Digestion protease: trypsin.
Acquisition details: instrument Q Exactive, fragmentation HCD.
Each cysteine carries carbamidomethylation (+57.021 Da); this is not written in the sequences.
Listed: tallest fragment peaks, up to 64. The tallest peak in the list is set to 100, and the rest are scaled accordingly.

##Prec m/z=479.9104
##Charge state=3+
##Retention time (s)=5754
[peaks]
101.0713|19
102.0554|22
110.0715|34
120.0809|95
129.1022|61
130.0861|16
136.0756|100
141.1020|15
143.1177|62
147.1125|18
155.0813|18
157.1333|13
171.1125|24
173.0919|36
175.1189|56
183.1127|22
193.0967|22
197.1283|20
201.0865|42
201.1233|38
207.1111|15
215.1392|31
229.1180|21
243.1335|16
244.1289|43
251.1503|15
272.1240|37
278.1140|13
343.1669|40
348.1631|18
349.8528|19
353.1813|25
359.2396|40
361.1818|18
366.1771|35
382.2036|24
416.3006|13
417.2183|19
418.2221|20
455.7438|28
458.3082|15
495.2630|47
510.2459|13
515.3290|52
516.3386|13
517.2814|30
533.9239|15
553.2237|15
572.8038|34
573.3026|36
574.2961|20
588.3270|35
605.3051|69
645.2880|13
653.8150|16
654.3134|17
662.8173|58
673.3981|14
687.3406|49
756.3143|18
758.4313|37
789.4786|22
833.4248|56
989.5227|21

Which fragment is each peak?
{"y1 +K": 147.1125, "y3 +LR": 416.3006, "y5 +QE": 673.3981, "y6 +C": 833.4248, "y6^2+": 417.2183, "y8 +GV": 989.5227, "y8^2+": 495.2630, "y11^2+ +DGY": 662.8173, "b2 +LD": 229.1180, "y1-18": 129.1022, "y1-17": 130.0861, "y11-18^2+": 653.8150, "a2": 201.1233, "internal GYG": 278.1140, "Q immonium": 101.0713, "E immonium": 102.0554, "Y immonium": 136.0756, "y11-18^2+ M+1": 654.3134}

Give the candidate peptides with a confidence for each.
LDGYGVCQELRK, probability 99%